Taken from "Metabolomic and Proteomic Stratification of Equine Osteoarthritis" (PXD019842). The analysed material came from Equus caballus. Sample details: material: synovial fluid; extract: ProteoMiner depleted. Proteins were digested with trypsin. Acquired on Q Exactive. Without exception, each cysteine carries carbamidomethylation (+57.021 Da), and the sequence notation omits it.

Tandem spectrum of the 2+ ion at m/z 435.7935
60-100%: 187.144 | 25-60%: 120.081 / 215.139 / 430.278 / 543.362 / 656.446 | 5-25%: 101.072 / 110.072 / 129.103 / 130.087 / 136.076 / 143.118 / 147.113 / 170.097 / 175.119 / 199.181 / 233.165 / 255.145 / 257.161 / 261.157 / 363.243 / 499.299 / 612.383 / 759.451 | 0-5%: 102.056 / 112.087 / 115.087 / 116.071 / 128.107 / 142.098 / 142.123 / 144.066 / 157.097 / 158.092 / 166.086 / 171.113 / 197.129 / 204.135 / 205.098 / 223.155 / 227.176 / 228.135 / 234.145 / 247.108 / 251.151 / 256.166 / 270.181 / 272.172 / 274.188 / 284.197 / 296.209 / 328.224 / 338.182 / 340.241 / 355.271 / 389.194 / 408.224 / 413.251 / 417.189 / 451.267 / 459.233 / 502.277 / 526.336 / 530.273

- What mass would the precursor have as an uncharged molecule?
  In daltons, 869.572, from (m/z − 1.00728) × 2.

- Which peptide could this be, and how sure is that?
  LTLLLAAR, fairly high, 95%

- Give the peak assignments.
  y1 175.119; y4 430.278; y5 543.362; y6 656.446; b2 215.139; b3 328.224; y1-17 158.092; y4-17 413.251; y5-17 526.336; b2-18 197.129; a2 187.144; int LL-28 199.181; int LL 227.176; int LAA 256.166; imm. R-17 112.087

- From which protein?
  Insulin-like growth factor-binding protein 6 (IGFBP6, A0A9L0RQ35), residues 43 to 50.

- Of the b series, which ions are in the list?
  b2 and b3.

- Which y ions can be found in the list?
  y1, y4, y5 and y6.